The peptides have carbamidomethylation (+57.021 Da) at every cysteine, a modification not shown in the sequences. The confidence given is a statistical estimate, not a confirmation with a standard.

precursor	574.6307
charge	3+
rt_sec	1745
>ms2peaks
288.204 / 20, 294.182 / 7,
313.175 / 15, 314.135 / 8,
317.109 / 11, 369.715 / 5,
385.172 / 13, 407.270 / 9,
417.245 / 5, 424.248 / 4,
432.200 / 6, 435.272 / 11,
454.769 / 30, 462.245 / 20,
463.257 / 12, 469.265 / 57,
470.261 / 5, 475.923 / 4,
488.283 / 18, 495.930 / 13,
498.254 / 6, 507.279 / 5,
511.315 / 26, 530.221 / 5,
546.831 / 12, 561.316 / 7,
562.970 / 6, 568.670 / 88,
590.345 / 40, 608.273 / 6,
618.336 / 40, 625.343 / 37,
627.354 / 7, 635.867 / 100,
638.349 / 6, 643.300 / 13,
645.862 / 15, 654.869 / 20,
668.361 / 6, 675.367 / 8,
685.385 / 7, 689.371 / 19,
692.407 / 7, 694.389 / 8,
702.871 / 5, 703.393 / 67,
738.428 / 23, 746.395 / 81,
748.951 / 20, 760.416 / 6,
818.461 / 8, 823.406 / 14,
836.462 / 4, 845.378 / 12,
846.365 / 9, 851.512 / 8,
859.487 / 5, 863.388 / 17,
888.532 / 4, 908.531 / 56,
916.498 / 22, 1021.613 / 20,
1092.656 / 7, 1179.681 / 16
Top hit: SDNPESAIGLLHAELR
Probability: 99%
Chemical formula: C73H120N22O26
Error: -2.4 ppm
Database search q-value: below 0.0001
Annotated peaks:
703.393: y13++
469.265: y13+++
908.531: y8+
590.345: y11++
625.343: y5+
454.769: y8++
511.315: y9++
738.428: y6+
288.204: y2+
654.869: y12++
1021.613: y9+
488.283: y4+
1179.681: y11+
313.175: y5++
645.862: y12-H2O++
385.172: internal PESA
546.831: y10++
435.272: internal LLHA
317.109: b3+
694.389: y13-H2O++
314.135: internal PES
851.512: y7+
1092.656: y10+
760.416: y14++
498.254: internal PESAI
369.715: y6++
417.245: y3+
507.279: y14+++

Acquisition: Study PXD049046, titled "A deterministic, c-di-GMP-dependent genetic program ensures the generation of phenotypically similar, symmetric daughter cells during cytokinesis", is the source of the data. Source organism: Myxococcus xanthus. The sample: material: cells; treatment: biotin 100 µM and cephalexin 35 µg/ml; time: 4 h; medium: 1% CTT liquid medium; extract: streptavidin enrichment of biotinylated proteins, on-bead tryptic digest. Digest: trypsin. Instrument: Orbitrap Exploris 480 (fragmentation by HCD).